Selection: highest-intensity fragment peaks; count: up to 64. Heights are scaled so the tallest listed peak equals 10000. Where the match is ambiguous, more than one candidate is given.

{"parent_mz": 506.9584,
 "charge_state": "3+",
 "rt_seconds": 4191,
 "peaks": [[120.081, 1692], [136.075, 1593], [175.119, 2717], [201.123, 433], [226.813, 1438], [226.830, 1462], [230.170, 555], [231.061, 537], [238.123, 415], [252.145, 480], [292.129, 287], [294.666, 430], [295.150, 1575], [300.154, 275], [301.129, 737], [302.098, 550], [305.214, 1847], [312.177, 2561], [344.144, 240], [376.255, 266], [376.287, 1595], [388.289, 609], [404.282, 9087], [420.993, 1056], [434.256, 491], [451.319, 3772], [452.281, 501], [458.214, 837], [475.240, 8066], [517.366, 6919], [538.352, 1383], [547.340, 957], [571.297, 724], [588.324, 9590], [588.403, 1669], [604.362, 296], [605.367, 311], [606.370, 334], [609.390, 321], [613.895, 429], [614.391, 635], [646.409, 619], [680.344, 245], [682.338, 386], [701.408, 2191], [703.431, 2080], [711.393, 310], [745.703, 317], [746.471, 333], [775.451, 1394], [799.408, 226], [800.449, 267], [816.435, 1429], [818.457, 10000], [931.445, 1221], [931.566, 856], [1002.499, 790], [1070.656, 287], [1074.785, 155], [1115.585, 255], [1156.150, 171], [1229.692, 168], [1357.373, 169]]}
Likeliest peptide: (+304.21)-VLADDILYHR
ID confidence: 0.99
Alternative assignments: none in contention
Matched intensity: 74%
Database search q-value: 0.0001
Interpreted peaks:
175.119	y1
312.177	y2
475.240	y3
238.123	y3(2+)
588.324	y4
294.666	y4(2+)
701.408	y5
816.435	y6
1002.499	y8
1115.585	y9
404.282	b1
517.366	b2
588.403	b3
703.431	b4
818.457	b5
295.150	y2-NH3
458.214	y3-NH3
571.297	y4-NH3
799.408	y6-NH3
800.449	b5-H2O
376.287	a1
231.061	int(DD)
300.154	int(LAD)
301.129	int(YH)
302.098	int(ADD)
344.144	int(DDI)
136.075	immonium Y
305.214	cleaved tag

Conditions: Proteolytic enzyme: trypsin. The mass spectrometer was Orbitrap Fusion Lumos.